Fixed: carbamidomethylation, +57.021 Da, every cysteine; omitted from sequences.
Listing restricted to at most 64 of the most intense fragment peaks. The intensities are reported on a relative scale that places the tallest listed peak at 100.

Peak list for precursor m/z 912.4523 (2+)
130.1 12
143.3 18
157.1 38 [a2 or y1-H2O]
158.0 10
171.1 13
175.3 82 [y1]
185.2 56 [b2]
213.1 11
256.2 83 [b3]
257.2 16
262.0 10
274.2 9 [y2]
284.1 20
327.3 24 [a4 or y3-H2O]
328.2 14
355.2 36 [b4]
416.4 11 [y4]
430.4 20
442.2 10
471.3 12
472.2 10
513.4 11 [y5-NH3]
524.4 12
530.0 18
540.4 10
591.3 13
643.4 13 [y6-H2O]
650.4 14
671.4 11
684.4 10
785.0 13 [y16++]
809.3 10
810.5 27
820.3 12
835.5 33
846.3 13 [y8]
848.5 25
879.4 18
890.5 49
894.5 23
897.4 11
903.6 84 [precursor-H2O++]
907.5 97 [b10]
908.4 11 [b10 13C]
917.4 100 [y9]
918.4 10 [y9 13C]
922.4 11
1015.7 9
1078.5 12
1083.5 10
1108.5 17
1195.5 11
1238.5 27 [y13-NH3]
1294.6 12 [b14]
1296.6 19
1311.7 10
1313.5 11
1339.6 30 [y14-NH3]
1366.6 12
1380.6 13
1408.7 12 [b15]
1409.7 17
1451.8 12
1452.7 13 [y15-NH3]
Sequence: AIAVLTSGGDAQGMNAAVR, carrying a sodium ion in place of a proton (+21.982 Da) at an undetermined site (prob. 90%)
Neutral mass: 1822.890 Da

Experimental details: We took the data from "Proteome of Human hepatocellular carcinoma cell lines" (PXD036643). Species sampled: Homo sapiens. Experimental condition: run type: fraction series; strain: HCCLM3; material: cultured cells; health: hepatocellular carcinoma; medium: DMEM with 10% fetal bovine serum; extract: whole-cell lysate tryptic peptides, high-pH reversed-phase fractionated; fraction: 5. The digestion used trypsin. Data were collected with HCD fragmentation on Q Exactive HF. The fragment scans are low resolution (about ±0.5 m/z).